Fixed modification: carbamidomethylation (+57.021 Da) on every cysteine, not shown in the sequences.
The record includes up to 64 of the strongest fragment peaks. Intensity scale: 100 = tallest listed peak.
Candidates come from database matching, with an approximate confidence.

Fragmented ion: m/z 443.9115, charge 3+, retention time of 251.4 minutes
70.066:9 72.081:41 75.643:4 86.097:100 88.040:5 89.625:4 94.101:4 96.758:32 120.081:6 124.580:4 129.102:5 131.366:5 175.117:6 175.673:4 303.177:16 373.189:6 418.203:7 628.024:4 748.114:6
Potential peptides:
#1 LCVIVDVIDQR (90%)
Chemical formula: C57H100N16O18S | Monoisotopic mass: 1328.7122 Da | Mass error: +0.3 ppm | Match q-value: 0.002 | Source protein: Large ribosomal subunit protein eL14 (TRIADDRAFT_37572, B3RVP0) | Observed mass: 1328.713 Da
Ion assignments: 72.08 [imm V], 86.10 [imm L/I], 88.04 [imm D], 175.12 [y1], 303.18 [y2], 373.19 [b3], 418.20 [y3]

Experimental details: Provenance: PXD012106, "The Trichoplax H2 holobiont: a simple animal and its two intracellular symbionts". Origin (species): Trichoplax sp. H2. Conditions of this sample: material: whole animals. The digestion used trypsin. Fragmentation by HCD; spectra measured on Q Exactive.